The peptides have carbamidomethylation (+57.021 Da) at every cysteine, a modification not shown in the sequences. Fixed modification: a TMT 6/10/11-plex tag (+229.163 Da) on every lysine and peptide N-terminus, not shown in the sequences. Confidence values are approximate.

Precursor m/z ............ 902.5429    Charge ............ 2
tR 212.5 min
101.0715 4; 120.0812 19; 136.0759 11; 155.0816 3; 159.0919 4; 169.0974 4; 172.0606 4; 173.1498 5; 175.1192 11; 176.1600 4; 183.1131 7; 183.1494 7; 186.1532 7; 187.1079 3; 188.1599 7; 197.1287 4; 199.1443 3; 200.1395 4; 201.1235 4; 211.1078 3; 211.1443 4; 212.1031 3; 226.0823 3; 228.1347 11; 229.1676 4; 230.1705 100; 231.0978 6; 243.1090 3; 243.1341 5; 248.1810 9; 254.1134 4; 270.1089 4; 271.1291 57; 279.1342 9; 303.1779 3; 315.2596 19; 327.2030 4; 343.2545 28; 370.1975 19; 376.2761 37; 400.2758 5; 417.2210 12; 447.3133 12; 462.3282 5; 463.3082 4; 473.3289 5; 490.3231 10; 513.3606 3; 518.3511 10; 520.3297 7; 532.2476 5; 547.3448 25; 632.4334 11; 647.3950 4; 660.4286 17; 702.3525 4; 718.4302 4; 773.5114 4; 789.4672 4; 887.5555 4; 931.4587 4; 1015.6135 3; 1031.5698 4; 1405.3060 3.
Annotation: y1 376.2761 | y2 447.3133 | y3 518.3511 | y4 647.3950 | y5 718.4302 | y6 789.4672 | y8 1031.5698 | b1 343.2545 | b2 490.3231 | b3 547.3448 | b4 660.4286 | b5 773.5114 | b6 887.5555 | b7 1015.6135 | a1 315.2596 | a2 462.3282 | a4 632.4334 | imm. Q 101.0715 | imm. F 120.0812 | cleaved tag 230.1705
Suggested sequence: LFGLINQAAEAAK
Match confidence: almost certain, 99%
Formula: C77[13C]8H140N18[15N]2O22
Calculated monoisotopic mass: 1803.0660 Da
Intensity explained: 53%
Backbone bonds with an ion: 12 of 12
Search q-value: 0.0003
Protein match: Glycoside hydrolase family 2 catalytic domain-containing protein (EMIHUDRAFT_466725, R1FTN0)
Protein positions: 218-230
Observed mass: 1803.071 Da

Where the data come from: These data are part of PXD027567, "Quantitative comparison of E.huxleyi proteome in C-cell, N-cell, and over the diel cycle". The sample was taken from Emiliania huxleyi. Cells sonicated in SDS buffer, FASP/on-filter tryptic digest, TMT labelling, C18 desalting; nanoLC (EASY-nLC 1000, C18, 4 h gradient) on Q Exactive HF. The sample was digested using trypsin. The instrument was Q Exactive HF, and the fragmentation method was HCD.